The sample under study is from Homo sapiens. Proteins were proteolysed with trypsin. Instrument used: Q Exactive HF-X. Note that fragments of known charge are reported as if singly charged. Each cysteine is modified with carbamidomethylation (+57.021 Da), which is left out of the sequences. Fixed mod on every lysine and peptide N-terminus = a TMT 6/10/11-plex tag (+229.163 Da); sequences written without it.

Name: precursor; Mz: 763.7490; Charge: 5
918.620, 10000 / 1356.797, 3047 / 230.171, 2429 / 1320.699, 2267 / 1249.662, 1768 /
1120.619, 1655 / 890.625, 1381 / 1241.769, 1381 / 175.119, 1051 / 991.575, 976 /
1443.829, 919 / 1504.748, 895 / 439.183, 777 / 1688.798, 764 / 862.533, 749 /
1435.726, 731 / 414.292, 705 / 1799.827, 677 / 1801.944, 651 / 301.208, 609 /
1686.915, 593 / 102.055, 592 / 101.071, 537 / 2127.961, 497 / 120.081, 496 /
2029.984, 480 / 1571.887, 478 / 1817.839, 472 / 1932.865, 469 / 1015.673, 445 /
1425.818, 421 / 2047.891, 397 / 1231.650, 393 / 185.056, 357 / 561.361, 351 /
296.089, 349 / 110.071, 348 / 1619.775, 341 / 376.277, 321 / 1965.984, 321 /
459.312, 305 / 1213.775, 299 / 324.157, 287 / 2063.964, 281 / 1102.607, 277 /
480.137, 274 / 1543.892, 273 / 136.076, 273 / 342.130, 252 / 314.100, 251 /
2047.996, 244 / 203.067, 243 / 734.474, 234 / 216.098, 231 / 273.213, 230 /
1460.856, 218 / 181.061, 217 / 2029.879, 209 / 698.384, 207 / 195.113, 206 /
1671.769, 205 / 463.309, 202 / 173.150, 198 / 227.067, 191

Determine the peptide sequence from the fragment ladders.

For the precursor at m/z 763.7490 in charge state 5+, the neutral mass is 3813.709 Da.

y series, read from the C-terminus, starting from water plus a proton (19.018):
y1 175.119: +156.101 = R
y 734.474: +559.355 = residues not identified by this step
y 862.533: +128.059 = Q
y 991.575: +129.042 = E
y 1120.619: +129.044 = E
y 1249.662: +129.043 = E
y 1320.699: +71.037 = A
y 1435.726: +115.027 = D
Going from the last y ion to the whole peptide (MH+): 2378.99 = residues not identified by this step

b ladder, starting at 1.007 for a proton, read from the N-terminus:
b1 301.208: +300.201 = A with the terminal +229.16
b2 414.292: +113.084 = L/I
b3 561.361: +147.069 = F
b4 918.620: +357.259 = K(+229.16)
b5 1015.673: +97.053 = P
b7 1241.769: +226.096 = a gap that could be E + P
b8 1356.797: +115.028 = D
b9 1443.829: +87.032 = S
b10 1571.887: +128.058 = Q
b11 1686.915: +115.028 = D
b12 1801.944: +115.029 = D

Given the precursor mass, the b ion at 1801.944 and the y ion at 1435.726 break bonds that are 578.05 apart: residues not identified by this step

Result: ALFKP(226.096 Da)DSQDD(578.05 Da)DAEEEQ(559.355 Da)R, incomplete where a mass is shown. Read L as L or I.

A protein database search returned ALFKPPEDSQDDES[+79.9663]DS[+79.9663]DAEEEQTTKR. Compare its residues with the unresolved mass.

The gap of 226.096 is PE, calculated 226.095.
The gap of 578.05 is ES[+79.9663]DS[+79.9663], calculated 578.066.
The gap of 559.355 is TTK[+229.1629], calculated 559.353.
Its calculated mass is 3813.712 Da, and the precursor gives 3813.709.

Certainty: very strong, 99%
Identified fragments:
- immonium Q, 101.071
- immonium E, 102.055
- immonium F, 120.081
- y1, 175.119
- int(DS-H2O), 185.056
- int(PP), 195.113
- int(DS), 203.067
- int(SQ), 216.098
- whole tag, 230.171
- a1, 273.213
- b1, 301.208
- int(PPE), 324.157
- int(PED), 342.130
- b2, 414.292
- int(PPED), 439.183
- int(TK), 459.312
- b3, 561.361
- y4, 734.474
- y5, 862.533
- a4, 890.625
- b4, 918.620
- y6, 991.575
- b5, 1015.673
- y7-H2O, 1102.607
- y7, 1120.619
- a7, 1213.775
- y8-H2O, 1231.650
- b7, 1241.769
- y8, 1249.662
- y9, 1320.699
- b8, 1356.797
- b9-H2O, 1425.818
- y10, 1435.726
- b9, 1443.829
- y11-H3PO4, 1504.748
- a10, 1543.892
- b10, 1571.887
- y12-H3PO4, 1619.775
- b11, 1686.915
- b12, 1801.944